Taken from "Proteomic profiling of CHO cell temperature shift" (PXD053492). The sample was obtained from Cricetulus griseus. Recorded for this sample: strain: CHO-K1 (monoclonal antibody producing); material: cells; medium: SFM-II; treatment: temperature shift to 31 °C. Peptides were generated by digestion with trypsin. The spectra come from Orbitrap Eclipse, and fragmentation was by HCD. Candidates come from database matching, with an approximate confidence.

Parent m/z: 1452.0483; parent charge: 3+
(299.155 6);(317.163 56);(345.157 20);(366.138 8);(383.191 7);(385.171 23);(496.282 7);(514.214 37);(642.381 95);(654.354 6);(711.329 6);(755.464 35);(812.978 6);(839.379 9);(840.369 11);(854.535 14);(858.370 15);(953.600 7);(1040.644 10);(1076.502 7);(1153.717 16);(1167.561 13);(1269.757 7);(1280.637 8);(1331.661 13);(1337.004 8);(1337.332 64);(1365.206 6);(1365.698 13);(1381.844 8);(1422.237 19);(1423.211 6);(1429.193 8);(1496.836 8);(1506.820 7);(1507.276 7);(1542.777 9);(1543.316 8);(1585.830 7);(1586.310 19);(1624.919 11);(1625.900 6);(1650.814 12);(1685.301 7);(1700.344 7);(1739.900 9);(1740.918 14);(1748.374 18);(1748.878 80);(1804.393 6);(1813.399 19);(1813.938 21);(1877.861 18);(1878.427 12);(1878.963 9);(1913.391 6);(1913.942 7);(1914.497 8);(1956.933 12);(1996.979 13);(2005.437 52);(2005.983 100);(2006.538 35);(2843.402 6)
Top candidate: GMGVPSAEEPVESAAVIMEQNENMIDKDIDLSVVLPGDILK isolated at M+1, probability 0.90
Modified residues: none
Share of listed intensity explained: 45%
Backbone bonds with an ion: 13 of 40
Residues the ladder does not order: G1-V4, P5-E9, P10-E12, S13-I17, M18-D26, I29-D30, P36-K41
Peak assignments:
642.38: y6
1748.88: y32++ M+1
317.16: a4
514.21: int. PSAEE
755.46: y7
385.17: int. PSAE
345.16: b4
1748.37: y32++
1153.72: y11
858.37: b9
854.54: y8
1365.70: y24++ M+1
840.37: b9-H2O
1040.64: y10
1739.90: y32-NH3++
1496.84: y14
1381.84: y13
383.19: int. LPGD
953.60: y9
1585.83: y29++
812.98: y15++
1804.39: y33-NH3++
1365.21: y24++